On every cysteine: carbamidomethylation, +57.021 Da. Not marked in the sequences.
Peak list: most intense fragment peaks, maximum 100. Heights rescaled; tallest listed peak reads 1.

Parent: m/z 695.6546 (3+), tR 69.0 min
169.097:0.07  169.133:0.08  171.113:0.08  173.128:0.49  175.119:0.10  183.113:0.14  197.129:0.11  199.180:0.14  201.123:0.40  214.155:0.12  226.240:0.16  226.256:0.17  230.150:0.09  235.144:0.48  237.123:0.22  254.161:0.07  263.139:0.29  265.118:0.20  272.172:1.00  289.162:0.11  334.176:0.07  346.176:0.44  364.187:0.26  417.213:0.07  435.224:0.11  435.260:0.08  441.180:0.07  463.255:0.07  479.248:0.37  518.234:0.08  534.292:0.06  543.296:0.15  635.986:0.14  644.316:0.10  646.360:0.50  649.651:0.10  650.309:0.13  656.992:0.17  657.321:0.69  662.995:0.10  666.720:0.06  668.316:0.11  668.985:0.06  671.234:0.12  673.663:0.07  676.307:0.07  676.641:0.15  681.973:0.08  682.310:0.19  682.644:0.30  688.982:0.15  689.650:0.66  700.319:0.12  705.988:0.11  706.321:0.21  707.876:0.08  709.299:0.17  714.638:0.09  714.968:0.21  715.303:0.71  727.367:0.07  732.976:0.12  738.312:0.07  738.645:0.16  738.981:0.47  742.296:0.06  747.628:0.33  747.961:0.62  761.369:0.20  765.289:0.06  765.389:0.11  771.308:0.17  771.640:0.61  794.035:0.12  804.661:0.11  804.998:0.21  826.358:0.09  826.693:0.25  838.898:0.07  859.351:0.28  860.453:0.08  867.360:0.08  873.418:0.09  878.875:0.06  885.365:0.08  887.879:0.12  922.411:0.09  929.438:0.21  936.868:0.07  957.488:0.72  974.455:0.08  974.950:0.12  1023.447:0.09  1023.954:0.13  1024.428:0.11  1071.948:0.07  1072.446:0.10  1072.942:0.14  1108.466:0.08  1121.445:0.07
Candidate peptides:
1. QLS(ph)M(ox)DDLTKPVEEENIK (confidence 99%)
Mods: phosphorylation on S3 and oxidation on M4
Chemical formula: C84H142N21O36PS
Theoretical neutral mass: 2083.9385 Da
Matched intensity: 15%
Backbone bonds with an ion: 7 of 16
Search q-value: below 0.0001
Order taken from the database: Q1-L2, D6-T8, P10-V11, E12-K17
Ion assignments: a2 = 214.155 | y8²⁺ = 479.248 | y9-H2O²⁺ = 534.292 | y9²⁺ = 543.296 | p-H3PO4³⁺ = 662.995 | p-H2O³⁺ = 689.650 | y12²⁺ = 707.876 | y6 = 761.369 | y13²⁺ = 765.389 | y14²⁺ = 838.898 | y15-H3PO4²⁺ = 873.418 | y15²⁺ = 922.411 | y8 = 957.488

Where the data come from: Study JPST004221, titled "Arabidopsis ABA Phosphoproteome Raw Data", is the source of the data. The sample is from Arabidopsis thaliana. Sample conditions: strain: Col-0; genotype: wild type; material: root; treatment: abscisic acid (ABA); dose: 50 µM; time: 0 min; extract: phosphopeptide enrichment (HAMMOC). The digest was prepared with trypsin. Setup: Q Exactive, HCD.